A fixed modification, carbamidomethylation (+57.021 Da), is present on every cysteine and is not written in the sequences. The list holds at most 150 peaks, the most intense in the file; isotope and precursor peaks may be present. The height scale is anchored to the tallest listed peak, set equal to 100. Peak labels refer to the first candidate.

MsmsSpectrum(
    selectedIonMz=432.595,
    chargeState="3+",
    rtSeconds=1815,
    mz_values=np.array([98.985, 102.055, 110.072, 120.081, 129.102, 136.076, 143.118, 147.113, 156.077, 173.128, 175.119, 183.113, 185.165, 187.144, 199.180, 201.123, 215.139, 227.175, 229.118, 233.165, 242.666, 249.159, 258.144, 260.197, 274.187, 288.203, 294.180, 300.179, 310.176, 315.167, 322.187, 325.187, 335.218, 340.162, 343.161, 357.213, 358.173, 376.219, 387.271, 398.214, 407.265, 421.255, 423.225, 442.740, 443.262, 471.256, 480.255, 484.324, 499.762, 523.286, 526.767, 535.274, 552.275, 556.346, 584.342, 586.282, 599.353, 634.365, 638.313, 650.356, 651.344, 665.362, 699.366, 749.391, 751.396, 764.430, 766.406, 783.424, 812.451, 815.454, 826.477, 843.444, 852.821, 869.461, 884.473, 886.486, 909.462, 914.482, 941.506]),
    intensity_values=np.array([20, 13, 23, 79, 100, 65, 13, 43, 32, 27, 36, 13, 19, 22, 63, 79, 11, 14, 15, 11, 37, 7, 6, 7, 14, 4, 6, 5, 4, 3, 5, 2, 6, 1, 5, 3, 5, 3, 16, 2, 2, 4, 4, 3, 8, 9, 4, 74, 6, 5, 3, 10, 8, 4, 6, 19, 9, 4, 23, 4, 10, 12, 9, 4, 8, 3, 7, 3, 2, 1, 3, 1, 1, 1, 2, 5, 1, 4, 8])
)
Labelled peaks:
- 175.119: y1 +R
- 274.187: y2 +V
- 387.271: y3 +L
- 484.324: y4 +P
- 242.666: y4(2+)
- 599.353: y5 +D
- 300.179: y5(2+)
- 826.477: y8 +GGI
- 941.506: y9 +D
- 471.256: y9(2+)
- 227.175: b2 +II
- 584.342: b6
- 812.451: b8 +ID
- 398.214: b8-17(2+)
- 199.180: a2
- 556.346: a6
- 343.161: internal-DGGI
- 357.213: internal-IKD
- 358.173: internal-KDGG
Peptide candidates:
* IIKDGGIDPLVR: 99%
Intensity explained: 28%; Backbone bonds with an ion: 9 of 11; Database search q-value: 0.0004; Species: Capra hircus

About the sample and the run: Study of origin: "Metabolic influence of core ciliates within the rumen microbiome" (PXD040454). The sample was prepared from Capra hircus. Conditions of this sample: material: rumen fluid. The digest was prepared with trypsin. Mass spectrometer used: Q Exactive HF.